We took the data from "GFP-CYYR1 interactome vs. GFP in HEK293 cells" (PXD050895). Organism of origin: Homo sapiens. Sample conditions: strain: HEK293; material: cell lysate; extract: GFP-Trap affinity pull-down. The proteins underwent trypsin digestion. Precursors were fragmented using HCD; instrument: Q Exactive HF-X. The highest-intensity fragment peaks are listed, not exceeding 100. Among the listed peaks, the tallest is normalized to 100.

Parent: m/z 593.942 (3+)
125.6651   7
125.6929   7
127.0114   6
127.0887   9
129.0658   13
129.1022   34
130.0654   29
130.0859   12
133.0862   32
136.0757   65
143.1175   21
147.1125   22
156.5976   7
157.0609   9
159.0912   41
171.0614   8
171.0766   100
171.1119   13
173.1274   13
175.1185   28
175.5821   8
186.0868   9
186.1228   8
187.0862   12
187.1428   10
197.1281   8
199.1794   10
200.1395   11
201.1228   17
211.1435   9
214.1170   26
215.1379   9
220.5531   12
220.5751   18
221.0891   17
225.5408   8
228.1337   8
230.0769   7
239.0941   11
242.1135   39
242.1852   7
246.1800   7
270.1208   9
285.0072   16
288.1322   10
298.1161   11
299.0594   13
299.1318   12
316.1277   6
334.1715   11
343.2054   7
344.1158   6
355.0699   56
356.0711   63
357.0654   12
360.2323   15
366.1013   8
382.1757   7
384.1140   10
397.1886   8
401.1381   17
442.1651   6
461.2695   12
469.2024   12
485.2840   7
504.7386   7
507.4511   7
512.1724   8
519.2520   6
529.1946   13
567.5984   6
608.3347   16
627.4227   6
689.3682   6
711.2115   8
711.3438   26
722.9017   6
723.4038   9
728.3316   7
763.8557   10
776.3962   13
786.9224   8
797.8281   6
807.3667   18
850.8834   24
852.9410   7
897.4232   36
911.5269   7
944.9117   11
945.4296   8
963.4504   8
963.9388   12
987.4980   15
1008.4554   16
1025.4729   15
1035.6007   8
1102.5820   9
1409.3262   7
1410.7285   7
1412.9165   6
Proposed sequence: (+42.01)-AGAGGGNDIQWCFSQVK (firm, 99%)
PTMs: acetylation on the N-terminus | Formula: C77H114N22O25S | Calculated monoisotopic mass: 1778.8046 Da | Explained intensity: 30% | Cleavages seen: 10 of 16 | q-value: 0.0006 | Neutral mass: 1778.804 Da | Order taken from the database: A1-G2, G5-I9, S14-Q15
Annotated peaks: 129.1022 -> y1-H2O, 130.0859 -> y1-NH3, 147.1125 -> y1, 159.0912 -> imm W, 171.0766 -> b2, 186.0868 -> int(GAG), 214.1170 -> a3, 242.1135 -> b3, 246.1800 -> y2, 299.1318 -> b4, 344.1158 -> int(GGND), 461.2695 -> y4, 504.7386 -> y8-NH3^2+, 608.3347 -> y5, 711.3438 -> y6, 897.4232 -> y7, 1008.4554 -> y8-NH3, 1025.4729 -> y8